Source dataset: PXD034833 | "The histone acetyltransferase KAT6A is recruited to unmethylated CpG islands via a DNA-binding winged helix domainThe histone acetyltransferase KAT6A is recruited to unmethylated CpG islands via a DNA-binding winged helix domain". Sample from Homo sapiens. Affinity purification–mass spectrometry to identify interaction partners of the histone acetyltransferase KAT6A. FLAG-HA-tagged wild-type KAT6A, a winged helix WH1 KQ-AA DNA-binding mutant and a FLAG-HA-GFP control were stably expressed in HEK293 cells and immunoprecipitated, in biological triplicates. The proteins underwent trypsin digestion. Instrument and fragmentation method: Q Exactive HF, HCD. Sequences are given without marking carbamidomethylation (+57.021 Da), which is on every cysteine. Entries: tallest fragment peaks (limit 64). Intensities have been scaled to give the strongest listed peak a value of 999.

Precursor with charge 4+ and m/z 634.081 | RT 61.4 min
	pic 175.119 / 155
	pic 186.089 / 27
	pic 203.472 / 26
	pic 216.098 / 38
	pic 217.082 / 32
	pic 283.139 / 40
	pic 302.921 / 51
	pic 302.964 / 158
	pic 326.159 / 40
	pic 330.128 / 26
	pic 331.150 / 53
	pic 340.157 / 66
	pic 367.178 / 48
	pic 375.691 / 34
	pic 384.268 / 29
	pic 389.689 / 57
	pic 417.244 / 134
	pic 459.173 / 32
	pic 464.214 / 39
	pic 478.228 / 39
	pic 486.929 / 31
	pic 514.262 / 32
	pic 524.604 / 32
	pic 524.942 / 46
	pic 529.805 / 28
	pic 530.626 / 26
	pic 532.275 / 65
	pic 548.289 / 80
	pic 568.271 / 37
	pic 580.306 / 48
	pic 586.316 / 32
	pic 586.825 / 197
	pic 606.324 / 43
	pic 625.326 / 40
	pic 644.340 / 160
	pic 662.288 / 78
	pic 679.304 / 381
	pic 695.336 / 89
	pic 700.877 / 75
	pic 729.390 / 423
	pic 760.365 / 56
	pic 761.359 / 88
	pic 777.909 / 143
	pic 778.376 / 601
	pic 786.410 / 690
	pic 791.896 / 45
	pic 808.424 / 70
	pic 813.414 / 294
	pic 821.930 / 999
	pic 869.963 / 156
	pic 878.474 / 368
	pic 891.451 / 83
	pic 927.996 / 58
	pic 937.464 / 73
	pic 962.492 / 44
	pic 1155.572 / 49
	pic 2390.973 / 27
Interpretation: DGKYSQVLANGLDNKLREDLER
Confidence: very strong
PTMs: none | Intensity explained: 84% | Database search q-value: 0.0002 | Source protein: Small ribosomal subunit protein uS13 (RPS18, P62269) | Taxon: Homo sapiens | Measured neutral mass: 2532.295 Da | Stretches of unproven order: D1-Y4, S5-Q6, K15-E18, L20-E21
What each peak is: 821.930 y(14)^2; 786.410 y(13)^2; 778.376 b(7); 729.390 y(12)^2; 679.304 b(6); 878.474 y(15)^2; 813.414 y(14)-17^2; 586.825 y(9)^2; 644.340 y(10)^2; 869.963 y(15)-17^2; 175.119 y(1); 777.909 y(13)-17^2; 417.244 y(3); 761.359 b(7)-17; 891.451 b(8); 548.289 y(14)^3; 662.288 b(6)-17; 700.877 y(11)^2; 340.157 b(6)^2; 532.275 y(4); 927.996 y(16)^2; 389.689 b(7)^2; 760.365 b(7)-18; 331.150 b(6)-18^2; 524.942 y(13)^3 isotope; 962.492 b(9); 283.139 b(3)-18; 464.214 b(4); 478.228 internal YSQV; 216.098 internal SQ; 524.604 y(13)^3; 514.262 y(4)-18; 529.805 y(8)^2; 186.089 internal AN